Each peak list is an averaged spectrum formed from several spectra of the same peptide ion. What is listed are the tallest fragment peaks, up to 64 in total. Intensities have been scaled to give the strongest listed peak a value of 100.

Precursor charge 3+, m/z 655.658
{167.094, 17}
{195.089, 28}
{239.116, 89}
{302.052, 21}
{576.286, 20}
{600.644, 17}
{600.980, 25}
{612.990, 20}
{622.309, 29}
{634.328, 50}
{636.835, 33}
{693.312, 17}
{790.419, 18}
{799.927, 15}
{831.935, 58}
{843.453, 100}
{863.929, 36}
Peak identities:
mz,ion
239.116,b2
576.286,y4
634.328,parent-CH4SO 3+
636.835,y11 2+
693.312,b6
790.419,y14 2+
831.935,y15-CH4SO 2+
843.453,y7
863.929,y15 2+
Call: THM[Oxidation]AVHPM[Oxidation]GKPAVTHYR
Match confidence: good
Chemical formula: C85H133N27O23S2
Calculated monoisotopic mass: 1963.9509 Da
Explained intensity: 71%
Source protein: Ribosomal large subunit pseudouridine synthase D (rluD, P33643)
Taxon: Escherichia coli
Residues whose order the peaks leave open: T1-H2, A4-H6, P7-K10, P11-V13, T14-R17

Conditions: The sample material stems from Escherichia coli. Which fragmentation method? HCD.